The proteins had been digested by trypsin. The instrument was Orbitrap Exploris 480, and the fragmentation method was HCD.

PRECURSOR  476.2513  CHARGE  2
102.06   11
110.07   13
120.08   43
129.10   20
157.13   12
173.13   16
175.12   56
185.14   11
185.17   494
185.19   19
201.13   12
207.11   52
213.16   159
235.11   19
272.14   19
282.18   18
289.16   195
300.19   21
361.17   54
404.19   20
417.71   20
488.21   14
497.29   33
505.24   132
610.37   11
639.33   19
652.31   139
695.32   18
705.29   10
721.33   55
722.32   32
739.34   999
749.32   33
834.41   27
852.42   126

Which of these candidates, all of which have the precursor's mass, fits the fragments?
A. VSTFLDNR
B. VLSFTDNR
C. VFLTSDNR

B (VLSFTDNR).

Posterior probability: 99%
Peak assignments: y1 (175.12); y2 (289.16); y3 (404.19); y4 (505.24); y5 (652.31); y6 (739.34); y7 (852.42); b2 (213.16); b3 (300.19); y2-NH3 (272.14); y4-NH3 (488.21); y6-H2O (721.33); y6-NH3 (722.32); y6-H2O^2+ (361.17); y7-H2O (834.41); y7-H2O^2+ (417.71); b3-H2O (282.18); a2 (185.17); int. LS-CO (173.13); int. LS (201.13); int. SF-CO (207.11); int. SF (235.11); imm F (120.08)